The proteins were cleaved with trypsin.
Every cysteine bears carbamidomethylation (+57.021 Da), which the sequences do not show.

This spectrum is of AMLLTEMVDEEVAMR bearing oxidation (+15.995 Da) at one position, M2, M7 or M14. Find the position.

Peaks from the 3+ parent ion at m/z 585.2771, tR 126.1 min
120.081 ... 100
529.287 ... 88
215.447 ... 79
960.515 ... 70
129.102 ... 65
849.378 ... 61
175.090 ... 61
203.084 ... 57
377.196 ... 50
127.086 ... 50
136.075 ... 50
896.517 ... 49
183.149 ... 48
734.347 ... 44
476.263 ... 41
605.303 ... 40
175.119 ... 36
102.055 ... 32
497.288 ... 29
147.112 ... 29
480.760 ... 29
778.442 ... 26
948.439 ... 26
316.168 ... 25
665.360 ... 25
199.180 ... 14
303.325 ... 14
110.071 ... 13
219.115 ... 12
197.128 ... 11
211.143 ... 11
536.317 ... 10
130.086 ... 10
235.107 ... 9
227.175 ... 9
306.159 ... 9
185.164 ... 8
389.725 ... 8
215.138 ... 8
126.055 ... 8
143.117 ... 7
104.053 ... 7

The modification must be on M7, not on M2, to fit b2 at 203.084 and b3 at 316.168. On the basis of y3 at 377.196, y6 at 734.347 and y7 at 849.378, the site that fits is M7, not M14. So it is M7: AMLLTEM(ox)VDEEVAMR.

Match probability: 99%
Peak assignments:
175.119  y1 +R
306.159  y2 +M
377.196  y3 +A
476.263  y4 +V
605.303  y5 +E
734.347  y6 +E
849.378  y7 +D
948.439  y8 +V
203.084  b2 +AM
316.168  b3 +L
175.090  a2
102.055  immonium E
104.053  immonium M